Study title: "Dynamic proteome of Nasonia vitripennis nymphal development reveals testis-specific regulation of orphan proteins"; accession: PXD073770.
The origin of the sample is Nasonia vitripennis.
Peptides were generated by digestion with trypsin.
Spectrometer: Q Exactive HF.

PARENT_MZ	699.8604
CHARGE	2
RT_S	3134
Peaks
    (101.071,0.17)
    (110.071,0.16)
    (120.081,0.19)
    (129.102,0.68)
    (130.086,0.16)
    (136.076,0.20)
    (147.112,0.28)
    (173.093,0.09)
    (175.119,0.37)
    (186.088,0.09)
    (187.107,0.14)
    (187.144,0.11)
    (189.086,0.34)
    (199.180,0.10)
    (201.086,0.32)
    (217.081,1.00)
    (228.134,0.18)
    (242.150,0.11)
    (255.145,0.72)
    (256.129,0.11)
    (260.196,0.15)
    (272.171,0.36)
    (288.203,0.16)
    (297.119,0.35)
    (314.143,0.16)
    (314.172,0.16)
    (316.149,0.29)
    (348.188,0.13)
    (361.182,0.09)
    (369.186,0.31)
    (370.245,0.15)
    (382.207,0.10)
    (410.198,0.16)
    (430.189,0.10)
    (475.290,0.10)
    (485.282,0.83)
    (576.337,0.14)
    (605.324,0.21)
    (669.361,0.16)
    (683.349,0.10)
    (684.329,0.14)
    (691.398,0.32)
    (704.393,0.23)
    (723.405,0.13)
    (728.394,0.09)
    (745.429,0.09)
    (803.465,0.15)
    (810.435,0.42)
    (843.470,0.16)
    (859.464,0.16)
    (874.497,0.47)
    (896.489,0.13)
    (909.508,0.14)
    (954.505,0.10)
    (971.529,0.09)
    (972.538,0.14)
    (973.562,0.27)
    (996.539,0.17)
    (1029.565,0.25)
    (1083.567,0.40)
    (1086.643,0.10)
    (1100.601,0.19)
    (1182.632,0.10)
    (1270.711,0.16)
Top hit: SEVSSVSFTSQLK 99%
Theoretical neutral mass: 1397.7038 Da | Intensity explained: 35% | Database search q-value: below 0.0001
Assigned peaks: [(147.112, "y1"), (260.196, "y2"), (475.290, "y4"), (576.337, "y5"), (723.405, "y6"), (810.435, "y7"), (909.508, "y8"), (996.539, "y9"), (1083.567, "y10"), (1182.632, "y11"), (217.081, "b2"), (316.149, "b3"), (129.102, "y1-H2O"), (130.086, "y1-NH3"), (370.245, "y3-H2O"), (189.086, "a2"), (101.071, "imm(Q)"), (120.081, "imm(F)")]
Another precursor seems to contribute: AELLQNNLNQIK [z=2] - b2 201.086, b3 314.172, b6 669.361, y7 843.470, b8 896.489, y8 971.529